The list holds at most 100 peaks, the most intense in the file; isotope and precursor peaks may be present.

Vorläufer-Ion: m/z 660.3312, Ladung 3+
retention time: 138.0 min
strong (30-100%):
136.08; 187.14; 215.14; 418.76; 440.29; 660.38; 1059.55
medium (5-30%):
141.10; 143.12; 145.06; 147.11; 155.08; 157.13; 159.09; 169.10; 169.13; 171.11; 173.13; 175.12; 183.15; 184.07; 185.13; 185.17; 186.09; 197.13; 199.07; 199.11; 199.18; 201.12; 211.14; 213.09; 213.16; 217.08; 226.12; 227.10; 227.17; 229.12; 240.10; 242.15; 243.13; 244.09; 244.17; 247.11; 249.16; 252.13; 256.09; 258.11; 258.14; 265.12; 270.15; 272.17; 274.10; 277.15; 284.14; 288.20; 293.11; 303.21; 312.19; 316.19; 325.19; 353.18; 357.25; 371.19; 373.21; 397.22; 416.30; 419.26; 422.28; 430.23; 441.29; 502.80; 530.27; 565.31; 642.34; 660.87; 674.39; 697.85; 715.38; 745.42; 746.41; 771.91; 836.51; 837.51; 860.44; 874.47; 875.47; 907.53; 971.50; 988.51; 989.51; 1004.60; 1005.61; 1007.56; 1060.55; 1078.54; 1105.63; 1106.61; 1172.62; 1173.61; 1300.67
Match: GSEYLEQLANEAEELRK
Confidence: 0.99
Lower-ranked matches: none
Modifications: none | Formula: C84H135N23O32 | Precursor error: +3.7 ppm | Intensity explained: 27% | Bond coverage: 14 of 16 | Protein match: Guanine nucleotide-binding protein subunit beta-2 (gpb-2, Q20636) | Residues: 26-42 | Organism: Caenorhabditis elegans | Measured neutral mass: 1977.972 Da | Stretches of unproven order: G1-S2
Interpreted peaks:
y_1	147.11
y_2	303.21
y_3	416.30
y_5	674.39
y_6	745.42
y_6(2+)	373.21
y_7	874.47
y_8	988.51
y_9	1059.55
y_9(2+)	530.27
y_10	1172.62
y_11	1300.67
y_12(2+)	715.38
y_13(2+)	771.91
b_2	145.06
b_3	274.10
y_11-17(2+)	642.34
b_3-18	256.09
LEQ-18 internal	353.18
LEQ internal	371.19
imm(Y)	136.08
y_7 isotope	875.47
y_8 isotope	989.51
y_9 isotope	1060.55
y_10 isotope	1173.61

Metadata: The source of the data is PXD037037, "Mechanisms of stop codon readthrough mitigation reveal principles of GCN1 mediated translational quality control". Species in the dataset: Caenorhabditis elegans and Homo sapiens. Protease: trypsin. Instrument: Q Exactive HF, HCD.